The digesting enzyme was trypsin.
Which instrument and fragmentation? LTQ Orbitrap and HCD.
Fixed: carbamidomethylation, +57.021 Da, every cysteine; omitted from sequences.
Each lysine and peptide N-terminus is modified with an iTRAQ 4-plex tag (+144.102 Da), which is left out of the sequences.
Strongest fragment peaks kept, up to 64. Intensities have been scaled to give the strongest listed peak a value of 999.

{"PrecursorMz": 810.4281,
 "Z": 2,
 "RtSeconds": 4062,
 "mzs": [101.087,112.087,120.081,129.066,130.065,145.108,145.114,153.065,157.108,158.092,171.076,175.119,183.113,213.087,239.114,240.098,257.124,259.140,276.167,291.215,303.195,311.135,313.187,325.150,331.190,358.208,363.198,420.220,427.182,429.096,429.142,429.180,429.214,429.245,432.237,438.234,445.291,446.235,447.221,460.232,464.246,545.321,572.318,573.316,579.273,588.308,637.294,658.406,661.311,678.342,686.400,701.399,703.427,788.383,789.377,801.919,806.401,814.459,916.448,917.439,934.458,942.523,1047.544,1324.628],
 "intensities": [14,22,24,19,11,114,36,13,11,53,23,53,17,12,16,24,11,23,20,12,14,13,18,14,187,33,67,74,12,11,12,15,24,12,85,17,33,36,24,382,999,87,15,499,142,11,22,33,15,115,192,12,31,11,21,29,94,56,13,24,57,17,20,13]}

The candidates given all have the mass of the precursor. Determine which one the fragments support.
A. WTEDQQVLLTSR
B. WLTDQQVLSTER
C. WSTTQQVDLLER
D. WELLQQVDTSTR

Pick D, WELLQQVDTSTR.

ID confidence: very strong
Peak annotations:
ion	m/z
y1	175.119
y2	276.167
y3	363.198
y4	464.246
y5	579.273
y6	678.342
y7	806.401
y8	934.458
y9	1047.544
b1	331.190
b2	460.232
b3	573.316
b4	686.400
b5	814.459
b6	942.523
y1-H2O	157.108
y1-NH3	158.092
y2-NH3	259.140
y4-H2O	446.235
y4-NH3	447.221
y6-NH3	661.311
y7-H2O	788.383
y7-NH3	789.377
y8-H2O	916.448
y8-NH3	917.439
a1	303.195
a2	432.237
a3	545.321
a4	658.406
precursor-NH3 2+	801.919
internal-QQ	257.124
immonium R-NH3	112.087
intact tag	145.108